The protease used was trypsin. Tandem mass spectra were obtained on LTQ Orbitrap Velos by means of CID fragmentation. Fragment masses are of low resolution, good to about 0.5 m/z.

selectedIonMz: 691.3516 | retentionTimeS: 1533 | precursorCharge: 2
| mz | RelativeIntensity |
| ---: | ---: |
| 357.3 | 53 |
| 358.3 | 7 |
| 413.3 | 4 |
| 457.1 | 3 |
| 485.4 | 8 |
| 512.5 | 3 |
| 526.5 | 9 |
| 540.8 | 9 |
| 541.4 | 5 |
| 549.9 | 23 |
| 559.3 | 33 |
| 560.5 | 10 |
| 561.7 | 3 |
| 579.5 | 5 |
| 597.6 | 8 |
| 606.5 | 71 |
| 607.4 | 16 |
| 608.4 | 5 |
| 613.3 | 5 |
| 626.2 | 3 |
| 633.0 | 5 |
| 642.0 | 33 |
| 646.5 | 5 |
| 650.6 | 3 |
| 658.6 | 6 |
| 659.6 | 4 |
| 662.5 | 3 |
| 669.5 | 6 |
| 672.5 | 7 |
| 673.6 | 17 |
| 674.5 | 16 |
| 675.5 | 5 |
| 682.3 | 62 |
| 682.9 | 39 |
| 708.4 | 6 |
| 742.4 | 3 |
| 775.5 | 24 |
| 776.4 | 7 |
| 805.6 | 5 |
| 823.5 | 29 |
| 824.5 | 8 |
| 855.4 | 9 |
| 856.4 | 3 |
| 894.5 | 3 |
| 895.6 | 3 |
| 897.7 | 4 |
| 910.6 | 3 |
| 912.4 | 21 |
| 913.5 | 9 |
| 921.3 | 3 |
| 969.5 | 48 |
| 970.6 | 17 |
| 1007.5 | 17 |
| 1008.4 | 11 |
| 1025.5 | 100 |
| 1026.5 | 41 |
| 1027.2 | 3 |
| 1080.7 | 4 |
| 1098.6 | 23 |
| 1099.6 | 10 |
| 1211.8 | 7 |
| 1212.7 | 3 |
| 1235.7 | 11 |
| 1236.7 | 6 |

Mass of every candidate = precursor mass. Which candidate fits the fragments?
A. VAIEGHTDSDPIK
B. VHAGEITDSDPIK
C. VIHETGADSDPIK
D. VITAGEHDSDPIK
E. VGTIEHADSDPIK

Option A.

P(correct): 99%
Ions assigned:
* 357.3 = y3
* 559.3 = y5
* 775.5 = y7
* 912.4 = y8
* 969.5 = y9
* 485.4 = y9^2
* 1098.6 = y10
* 549.9 = y10^2
* 1211.8 = y11
* 606.5 = y11^2
* 642.0 = y12^2
* 413.3 = b4
* 708.4 = b7
* 823.5 = b8
* 910.6 = b9
* 1025.5 = b10
* 1235.7 = b12
* 541.4 = y5-H2O
* 894.5 = y8-H2O
* 1007.5 = b10-H2O
* 579.5 = a6
* 682.3 = prec-H2O^2
* 358.3 = y3 M+1
* 560.5 = y5 M+1
* 776.4 = y7 M+1
* 824.5 = b8 M+1
* 913.5 = y8 M+1
* 970.6 = y9 M+1
* 1008.4 = b10-H2O M+1
* 1026.5 = b10 M+1
* 1099.6 = y10 M+1
* 1212.7 = y11 M+1
* 1236.7 = b12 M+1